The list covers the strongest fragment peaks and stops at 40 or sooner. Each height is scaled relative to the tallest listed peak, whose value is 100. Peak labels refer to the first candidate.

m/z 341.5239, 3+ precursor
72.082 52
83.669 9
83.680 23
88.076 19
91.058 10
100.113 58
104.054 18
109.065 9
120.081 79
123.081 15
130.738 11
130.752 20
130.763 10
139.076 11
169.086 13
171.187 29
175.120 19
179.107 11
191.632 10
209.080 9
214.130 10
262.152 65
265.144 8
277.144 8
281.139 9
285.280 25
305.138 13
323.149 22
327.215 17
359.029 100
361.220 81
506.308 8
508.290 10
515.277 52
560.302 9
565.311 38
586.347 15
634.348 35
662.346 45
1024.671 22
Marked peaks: 175.120 y1 +R | 262.152 y2 +S | 361.220 y3 +V | 508.290 y4 +F | 565.311 y5 +G | 214.130 b2 +GR | 327.215 b3 +I | 515.277 b5 +MG | 662.346 b6 +F | 634.348 a6 | 72.082 immonium V | 104.054 immonium M | 120.081 immonium F
What it could be:
* GRIMGFVSR 99%
Modified residues: none
Theoretical neutral mass: 1021.5491 Da
Intensity explained: 51%
Cleavages seen: 7 of 8
Protein: Signal transducer and activator of transcription 2 (STAT2, P52630)
Residues: 575-583
Taxon: Homo sapiens
Measured neutral mass: 1021.550 Da

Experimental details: Derived from Homo sapiens. Experimental condition: material: xenograft tumor from NSG mouse; clinical group: acute myeloid leukemia; extract: MHC class I peptides. Prep note: protease digestion skipped. Instrument = Q Exactive HF.